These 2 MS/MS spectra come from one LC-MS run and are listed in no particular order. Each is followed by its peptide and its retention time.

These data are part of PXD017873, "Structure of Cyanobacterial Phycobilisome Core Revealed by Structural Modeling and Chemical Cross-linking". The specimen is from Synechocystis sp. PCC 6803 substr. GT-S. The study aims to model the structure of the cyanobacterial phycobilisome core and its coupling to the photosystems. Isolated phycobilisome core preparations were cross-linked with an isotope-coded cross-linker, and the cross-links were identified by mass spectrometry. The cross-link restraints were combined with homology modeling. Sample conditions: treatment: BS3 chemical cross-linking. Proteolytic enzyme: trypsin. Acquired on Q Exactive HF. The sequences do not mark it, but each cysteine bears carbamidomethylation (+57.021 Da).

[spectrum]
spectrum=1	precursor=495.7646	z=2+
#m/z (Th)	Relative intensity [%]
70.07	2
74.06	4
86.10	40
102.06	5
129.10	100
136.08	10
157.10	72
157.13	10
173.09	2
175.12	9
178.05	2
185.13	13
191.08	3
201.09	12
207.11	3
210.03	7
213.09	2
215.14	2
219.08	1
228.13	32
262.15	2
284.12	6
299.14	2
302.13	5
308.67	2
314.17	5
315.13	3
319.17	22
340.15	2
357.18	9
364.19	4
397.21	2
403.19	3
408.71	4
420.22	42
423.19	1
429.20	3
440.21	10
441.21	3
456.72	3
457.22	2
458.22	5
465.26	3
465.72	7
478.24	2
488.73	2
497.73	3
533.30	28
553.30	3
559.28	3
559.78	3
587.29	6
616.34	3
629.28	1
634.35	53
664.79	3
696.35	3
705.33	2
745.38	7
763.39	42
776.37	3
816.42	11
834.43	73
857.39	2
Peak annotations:
175.12 y1
262.15 y2
319.17 y3
420.22 y4
533.30 y5
634.35 y6
763.39 y7
834.43 y8
157.10 b1
228.13 b2
357.18 b3
458.22 b4
403.19 y4-NH3
616.34 y6-H2O
308.67 y6-H2O 2+
745.38 y7-H2O
408.71 y8-H2O 2+
440.21 b4-H2O
553.30 b5-H2O
129.10 a1
173.09 internal-AE-CO
201.09 internal-AE
215.14 internal-TL
284.12 internal-AET-H2O
302.13 internal-AET
74.06 imm. T
86.10 imm. L/I
102.06 imm. E
Peptide: [Carbamyl]-IAETLTGSR, 90%
Recorded at 55.1 min

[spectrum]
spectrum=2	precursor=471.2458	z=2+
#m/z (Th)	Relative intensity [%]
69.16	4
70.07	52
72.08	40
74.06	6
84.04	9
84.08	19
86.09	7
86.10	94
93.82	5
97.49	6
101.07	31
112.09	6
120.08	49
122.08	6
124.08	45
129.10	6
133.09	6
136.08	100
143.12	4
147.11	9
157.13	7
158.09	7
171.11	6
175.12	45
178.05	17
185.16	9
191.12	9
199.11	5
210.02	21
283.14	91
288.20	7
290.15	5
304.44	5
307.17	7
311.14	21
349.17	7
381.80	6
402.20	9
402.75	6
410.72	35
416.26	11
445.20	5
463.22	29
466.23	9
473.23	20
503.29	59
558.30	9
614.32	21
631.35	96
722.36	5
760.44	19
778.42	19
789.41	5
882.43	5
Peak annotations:
175.12 y1
288.20 y2
416.26 y4
503.29 y5
631.35 y6
778.42 y7
311.14 b2
158.09 y1-NH3
614.32 y6-NH3
307.17 y6-H2O 2+
283.14 a2
84.04 imm. Q-NH3
86.10 imm. L/I
101.07 imm. Q
112.09 imm. R-NH3
120.08 imm. F
136.08 imm. Y
Peptide: YFQSGALR, 99%
Recorded at 33.4 min